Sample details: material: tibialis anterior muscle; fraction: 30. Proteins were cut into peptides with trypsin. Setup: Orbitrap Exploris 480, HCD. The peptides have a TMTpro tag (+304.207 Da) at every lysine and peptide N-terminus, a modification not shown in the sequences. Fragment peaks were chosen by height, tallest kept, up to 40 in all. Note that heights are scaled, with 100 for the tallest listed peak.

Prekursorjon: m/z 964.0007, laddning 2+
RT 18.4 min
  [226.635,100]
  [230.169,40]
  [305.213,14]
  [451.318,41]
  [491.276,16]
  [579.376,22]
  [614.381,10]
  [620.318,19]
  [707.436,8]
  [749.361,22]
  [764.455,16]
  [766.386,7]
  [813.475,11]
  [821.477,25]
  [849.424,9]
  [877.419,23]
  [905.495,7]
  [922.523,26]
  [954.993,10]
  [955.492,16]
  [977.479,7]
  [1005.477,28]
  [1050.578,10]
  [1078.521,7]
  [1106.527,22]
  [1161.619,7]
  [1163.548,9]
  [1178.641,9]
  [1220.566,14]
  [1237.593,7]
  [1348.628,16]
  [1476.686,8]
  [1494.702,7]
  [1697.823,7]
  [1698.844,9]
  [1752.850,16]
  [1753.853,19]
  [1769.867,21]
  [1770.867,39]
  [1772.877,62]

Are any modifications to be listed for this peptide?
None to report.

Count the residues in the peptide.
12 residues long.

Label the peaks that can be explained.
- y1 +K, 451.32
- y2 +Q, 579.38
- y3 +Q, 707.44
- y4 +G, 764.46
- y5 +G, 821.48
- y6 +T, 922.52
- y7 +Q, 1050.58
- y8 +Q, 1178.64
- b2 +GE, 491.28
- b3 +E, 620.32
- b4 +E, 749.36
- b5 +Q, 877.42
- b6 +Q, 1005.48
- b7 +T, 1106.53
- b8 +G, 1163.55
- b9 +G, 1220.57
- b10 +Q, 1348.63
- b11 +Q, 1476.69
- y6-NH3, 905.50
- y8-NH3, 1161.62
- a5, 849.42
- a6, 977.48
- prec-H2O^2, 954.99
- prec-NH3^2, 955.49
- intact tag, 305.21

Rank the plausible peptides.
GEEEQQTGGQQK (prob. 99%)

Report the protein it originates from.
Haloacid dehalogenase-like hydrolase domain-containing 5 (Hdhd5, Q91WM2), residues 334 to 345.

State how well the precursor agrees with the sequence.
Computed m/z 964.0043, giving -3.7 ppm error.